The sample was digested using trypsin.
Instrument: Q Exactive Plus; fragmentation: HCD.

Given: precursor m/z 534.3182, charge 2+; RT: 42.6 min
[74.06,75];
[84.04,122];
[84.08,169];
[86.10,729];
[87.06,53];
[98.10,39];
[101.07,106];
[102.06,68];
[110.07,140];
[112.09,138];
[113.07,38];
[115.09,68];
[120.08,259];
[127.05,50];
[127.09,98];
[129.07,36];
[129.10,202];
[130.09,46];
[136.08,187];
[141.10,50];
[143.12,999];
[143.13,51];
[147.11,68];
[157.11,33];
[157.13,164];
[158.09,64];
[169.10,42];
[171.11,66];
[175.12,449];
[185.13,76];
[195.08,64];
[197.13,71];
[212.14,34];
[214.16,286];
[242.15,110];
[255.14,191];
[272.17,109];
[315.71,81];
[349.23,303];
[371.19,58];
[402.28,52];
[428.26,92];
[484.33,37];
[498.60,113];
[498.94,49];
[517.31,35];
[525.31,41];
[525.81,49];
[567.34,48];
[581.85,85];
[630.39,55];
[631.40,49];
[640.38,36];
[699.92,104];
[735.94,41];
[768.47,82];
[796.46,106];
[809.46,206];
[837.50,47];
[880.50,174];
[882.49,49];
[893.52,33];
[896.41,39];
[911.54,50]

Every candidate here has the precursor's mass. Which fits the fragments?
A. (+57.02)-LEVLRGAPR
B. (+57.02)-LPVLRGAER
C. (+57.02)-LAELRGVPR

Answer: C
b and y ions matched in the spectrum: 6 for A, 3 for B and 10 for C.

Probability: 0.85
Annotated peaks:
a1: 143.12
imm(L/I): 86.10
y1: 175.12
y6(2+): 349.23
a2: 214.16
y7-NH3: 809.46
y2-NH3: 255.14
y8-NH3: 880.50
imm(R-NH3): 112.09
imm(E-H2O): 84.04
b2: 242.15
y2: 272.17
b7: 796.46
y4: 428.26
a7: 768.47
int(VP): 197.13
imm(E): 102.06
b1: 171.11
y1-NH3: 158.09
b3: 371.19
prec-H2O(2+) 13C: 525.81
y5-NH3: 567.34
prec-H2O(2+): 525.31
b5: 640.38
y1-H2O: 157.11
b8: 893.52